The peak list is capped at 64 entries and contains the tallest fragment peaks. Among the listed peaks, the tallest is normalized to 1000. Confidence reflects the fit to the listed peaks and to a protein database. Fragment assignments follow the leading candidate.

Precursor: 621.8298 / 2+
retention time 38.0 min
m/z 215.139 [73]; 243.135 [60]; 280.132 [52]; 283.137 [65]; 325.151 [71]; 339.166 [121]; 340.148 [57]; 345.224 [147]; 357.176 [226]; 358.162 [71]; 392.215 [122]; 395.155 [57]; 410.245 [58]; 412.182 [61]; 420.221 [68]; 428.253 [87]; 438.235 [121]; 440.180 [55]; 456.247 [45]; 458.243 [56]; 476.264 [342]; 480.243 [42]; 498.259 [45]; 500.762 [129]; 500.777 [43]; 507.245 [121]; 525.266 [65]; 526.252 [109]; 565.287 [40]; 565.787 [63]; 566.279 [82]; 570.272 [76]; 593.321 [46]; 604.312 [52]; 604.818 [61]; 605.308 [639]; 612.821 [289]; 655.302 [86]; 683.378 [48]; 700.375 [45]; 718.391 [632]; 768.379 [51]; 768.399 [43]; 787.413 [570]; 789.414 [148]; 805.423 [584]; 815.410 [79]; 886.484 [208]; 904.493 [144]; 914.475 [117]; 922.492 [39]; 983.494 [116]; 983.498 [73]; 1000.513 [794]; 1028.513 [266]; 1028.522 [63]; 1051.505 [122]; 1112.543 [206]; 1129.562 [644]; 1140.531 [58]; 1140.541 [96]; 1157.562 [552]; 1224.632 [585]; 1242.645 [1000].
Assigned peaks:
- 345.224: y(3) +LGR
- 476.264: y(4) +M
- 605.308: y(5) +E
- 718.391: y(6) +L
- 787.413: y(7) +S[-18.0106]
- 886.484: y(8) +V
- 1000.513: y(9) +N
- 500.762: y(9)++
- 1129.562: y(10) +E
- 565.287: y(10)++
- 243.135: b(2) +LE
- 357.176: b(3) +N
- 456.247: b(4) +V
- 525.266: b(5) +S[-18.0106]
- 700.375: y(6)-H2O
- 983.498: y(9)-NH3
- 1112.543: y(10)-NH3
- 339.166: b(3)-H2O
- 340.148: b(3)-NH3
- 438.235: b(4)-H2O
- 1051.505: b(10)-NH3
- 215.139: a(2)
- 428.253: a(4)
- 612.821: precursor-H2O++
- 1242.645: precursor
- 412.182: internal ENVS[-18.0106]
Proposed peptide: LENVS[-18.0106]LEMLGR
Reliability: medium
Close rivals: none in contention

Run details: Biological source: Caulobacter vibrioides NA1000. Recorded for this sample: strain: NA1000; material: whole cells. Digestion of the proteins employed trypsin. Instrument used: timsTOF Pro.